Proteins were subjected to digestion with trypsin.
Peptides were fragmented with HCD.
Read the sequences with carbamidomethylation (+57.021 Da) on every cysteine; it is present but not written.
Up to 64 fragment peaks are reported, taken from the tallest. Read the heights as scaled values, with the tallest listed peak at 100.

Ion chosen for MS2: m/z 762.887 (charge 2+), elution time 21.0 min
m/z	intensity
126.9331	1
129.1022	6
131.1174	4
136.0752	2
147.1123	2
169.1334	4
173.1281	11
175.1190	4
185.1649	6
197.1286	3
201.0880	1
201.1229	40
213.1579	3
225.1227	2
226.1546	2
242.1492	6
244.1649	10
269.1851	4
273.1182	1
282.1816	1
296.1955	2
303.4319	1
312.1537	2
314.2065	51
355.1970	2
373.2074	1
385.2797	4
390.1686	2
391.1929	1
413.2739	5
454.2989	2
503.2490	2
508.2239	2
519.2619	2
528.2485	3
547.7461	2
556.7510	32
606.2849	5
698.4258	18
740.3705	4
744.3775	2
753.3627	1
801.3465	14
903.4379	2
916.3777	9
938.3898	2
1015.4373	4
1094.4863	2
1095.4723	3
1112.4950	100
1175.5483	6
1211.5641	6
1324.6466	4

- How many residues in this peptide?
  Number of residues: 14.

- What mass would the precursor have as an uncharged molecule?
  Applying (m/z − 1.00728) × 2 yields 1523.759 Da.

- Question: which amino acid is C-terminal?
  Arginine, symbol R.

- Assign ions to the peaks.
  y10 (1112.4950), b3 (314.2065), b2 (201.1229), y10++ (556.7510), y7 (801.3465), a2 (173.1281), y8 (916.3777), y11 (1211.5641), internal VL-CO (185.1649), b4 (413.2739), y11++ (606.2849), a4 (385.2797), y12 (1324.6466), internal VP-CO (169.1334), y9 (1015.4373), y1 (175.1190), y4 (528.2485), y10-NH3 (1095.4723), internal VP (197.1286), internal VL (213.1579), y10-H2O (1094.4863), y10-H2O++ (547.7461), internal PVD (312.1537), b3-H2O (296.1955), y9++ (508.2239), y3 (391.1929)

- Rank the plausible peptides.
  TVLVPVDGSEHSER
Probability: 99%